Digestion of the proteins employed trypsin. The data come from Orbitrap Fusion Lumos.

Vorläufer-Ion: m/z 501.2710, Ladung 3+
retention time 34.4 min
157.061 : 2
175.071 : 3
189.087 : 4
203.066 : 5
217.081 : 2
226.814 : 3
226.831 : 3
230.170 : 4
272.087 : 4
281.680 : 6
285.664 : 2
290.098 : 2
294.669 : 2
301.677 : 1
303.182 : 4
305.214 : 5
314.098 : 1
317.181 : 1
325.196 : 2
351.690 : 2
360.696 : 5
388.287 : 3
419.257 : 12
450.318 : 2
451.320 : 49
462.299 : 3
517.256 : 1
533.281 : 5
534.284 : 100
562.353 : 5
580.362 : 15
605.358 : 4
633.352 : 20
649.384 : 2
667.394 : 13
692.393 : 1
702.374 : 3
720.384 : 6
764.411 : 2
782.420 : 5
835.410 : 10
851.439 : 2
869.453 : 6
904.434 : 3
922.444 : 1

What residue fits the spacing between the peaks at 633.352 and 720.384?
A gap of 87.032 fits serine (S), residue mass 87.032.

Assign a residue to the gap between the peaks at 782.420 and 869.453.
A gap of 87.033 fits serine (S), residue mass 87.032.

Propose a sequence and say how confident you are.
- [+304.2071]-NDVSDSEK[+304.2071] (confidence 0.99)

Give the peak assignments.
451.320 -> y1 | 580.362 -> y2 | 667.394 -> y3 | 782.420 -> y4 | 869.453 -> y5 | 419.257 -> b1 | 534.284 -> b2 | 633.352 -> b3 | 720.384 -> b4 | 835.410 -> b5 | 922.444 -> b6 | 562.353 -> y2-H2O | 281.680 -> y2-H2O++ | 649.384 -> y3-H2O | 325.196 -> y3-H2O++ | 764.411 -> y4-H2O | 851.439 -> y5-H2O | 517.256 -> b2-NH3 | 702.374 -> b4-H2O | 904.434 -> b6-H2O | 605.358 -> a3 | 692.393 -> a4 | 175.071 -> int. SD-CO | 189.087 -> int. SE-CO | 203.066 -> int. SD | 217.081 -> int. SE | 272.087 -> int. SDS-H2O | 290.098 -> int. SDS | 305.214 -> intact tag

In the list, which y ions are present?
y1, y2, y3, y4 and y5.